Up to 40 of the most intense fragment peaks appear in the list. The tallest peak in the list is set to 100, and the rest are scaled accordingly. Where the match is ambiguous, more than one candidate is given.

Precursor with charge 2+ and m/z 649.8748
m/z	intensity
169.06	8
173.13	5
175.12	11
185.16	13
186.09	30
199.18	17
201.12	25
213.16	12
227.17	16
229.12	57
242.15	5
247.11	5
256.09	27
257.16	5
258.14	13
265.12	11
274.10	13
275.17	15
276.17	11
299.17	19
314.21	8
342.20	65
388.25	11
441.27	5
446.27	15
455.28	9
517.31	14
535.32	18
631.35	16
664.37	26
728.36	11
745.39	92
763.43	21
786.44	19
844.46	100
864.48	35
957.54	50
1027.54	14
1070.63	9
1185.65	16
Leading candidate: IDILVNNAGITR
Conf.: near certain, 99%
Molecular formula: C56H99N17O18
Theoretical neutral mass: 1297.7354 Da
Cleavages seen: 10 of 11
Residues the ladder does not order: G9-I10
Assignments:
169.06	8	n/a
173.13	5	n/a
175.12	11	y1
185.16	13	internal LV-28
186.09	30	internal NA
199.18	17	internal IL-28
201.12	25	a2
213.16	12	internal LV
227.17	16	internal IL
229.12	57	b2
242.15	5	internal AGI
247.11	5	n/a
256.09	27	n/a
257.16	5	n/a
258.14	13	n/a
265.12	11	n/a
274.10	13	n/a
275.17	15	n/a
276.17	11	y2
299.17	19	n/a
314.21	8	a3
342.20	65	b3
388.25	11	n/a
441.27	5	internal DILV
446.27	15	y4
455.28	9	b4
517.31	14	y5
535.32	18	n/a
631.35	16	y6
664.37	26	n/a
728.36	11	y7-17
745.39	92	y7
763.43	21	n/a
786.44	19	n/a
844.46	100	y8
864.48	35	n/a
957.54	50	y9
1027.54	14	n/a
1070.63	9	y10
1185.65	16	y11
Probably mixed in: GSEYTVEFLQK (2+, m/z 650.82): b3 = 274.10, y2 = 275.17, y3 = 388.25, y4 = 535.32, y5 = 664.37, y6 = 763.43, y7 = 864.48, y8 = 1027.54

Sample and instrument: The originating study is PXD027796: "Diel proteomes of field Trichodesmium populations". Experimental condition: organism: Trichodesmium; material: colonies of mixed morphology; setting: open ocean surface, subtropical Atlantic; extract: SDS protein extract, tryptic digest. Proteolytic enzyme: trypsin. Spectra from Q Exactive HF.